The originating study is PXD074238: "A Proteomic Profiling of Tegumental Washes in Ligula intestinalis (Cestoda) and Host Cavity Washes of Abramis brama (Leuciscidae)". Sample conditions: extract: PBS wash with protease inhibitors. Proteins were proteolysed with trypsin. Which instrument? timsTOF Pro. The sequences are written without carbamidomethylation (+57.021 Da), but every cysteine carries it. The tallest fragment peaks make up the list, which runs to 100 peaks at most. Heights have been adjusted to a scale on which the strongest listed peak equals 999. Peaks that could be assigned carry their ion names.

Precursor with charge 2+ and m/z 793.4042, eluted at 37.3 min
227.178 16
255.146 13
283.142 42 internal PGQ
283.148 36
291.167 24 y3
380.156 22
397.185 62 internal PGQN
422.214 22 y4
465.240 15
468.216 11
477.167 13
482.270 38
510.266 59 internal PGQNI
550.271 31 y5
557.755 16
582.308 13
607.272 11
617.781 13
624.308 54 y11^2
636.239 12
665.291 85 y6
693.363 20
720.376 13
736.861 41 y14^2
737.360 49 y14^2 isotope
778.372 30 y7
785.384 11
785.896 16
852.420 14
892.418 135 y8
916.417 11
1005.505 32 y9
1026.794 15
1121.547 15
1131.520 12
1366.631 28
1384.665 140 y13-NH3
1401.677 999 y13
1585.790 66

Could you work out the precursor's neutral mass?
1584.794 Da, the result of (m/z minus 1.00728) times 2.

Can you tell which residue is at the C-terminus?
K, that is, lysine.

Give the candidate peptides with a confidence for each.
LAPGQNINIDQMSGK [very strong, 99%]

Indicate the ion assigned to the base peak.
m/z 1401.677, ion y13, the last 13 residues (PGQNINIDQMSGK), charge 1+.